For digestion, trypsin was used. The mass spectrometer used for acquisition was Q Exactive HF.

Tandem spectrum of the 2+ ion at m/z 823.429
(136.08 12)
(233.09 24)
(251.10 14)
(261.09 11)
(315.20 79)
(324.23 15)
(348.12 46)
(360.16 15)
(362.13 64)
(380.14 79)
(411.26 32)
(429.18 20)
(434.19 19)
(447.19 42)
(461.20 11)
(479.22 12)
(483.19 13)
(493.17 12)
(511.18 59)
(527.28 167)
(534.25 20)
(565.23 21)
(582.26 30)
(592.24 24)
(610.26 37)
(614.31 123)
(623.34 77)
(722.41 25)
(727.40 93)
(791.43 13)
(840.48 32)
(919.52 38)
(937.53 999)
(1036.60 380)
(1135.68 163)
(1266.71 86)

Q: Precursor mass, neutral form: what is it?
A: With 1.00728 as the proton mass, (m/z − 1.00728) × 2 = 1644.843 Da.

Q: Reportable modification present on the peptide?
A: The answer is no.

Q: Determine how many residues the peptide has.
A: Residues: 15.

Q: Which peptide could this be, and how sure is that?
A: YSEMVVPILSPDPAK (confidence 0.99)

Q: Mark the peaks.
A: 315.20 = y3, 527.28 = y5, 614.31 = y6, 727.40 = y7, 840.48 = y8, 937.53 = y9, 1036.60 = y10, 1135.68 = y11, 1266.71 = y12, 251.10 = b2, 380.14 = b3, 511.18 = b4, 610.26 = b5, 919.52 = y9-H2O, 233.09 = b2-H2O, 362.13 = b3-H2O, 493.17 = b4-H2O, 592.24 = b5-H2O, 483.19 = a4, 582.26 = a5, 261.09 = int(EM), 324.23 = int(PIL), 348.12 = int(SEM), 360.16 = int(EMV), 411.26 = int(PILS), 447.19 = int(SEMV), 623.34 = int(PILSPD), 136.08 = imm Y

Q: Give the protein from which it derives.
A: Cytochrome f (petA, P23577), residues 154 to 168.

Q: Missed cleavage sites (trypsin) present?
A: Missed sites: 0.

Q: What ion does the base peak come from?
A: Identity of m/z 937.53: y9 - the last 9 residues (PILSPDPAK), charge 1+.

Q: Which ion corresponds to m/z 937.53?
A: m/z 937.53: y9, the last 9 residues (PILSPDPAK), charge 1+.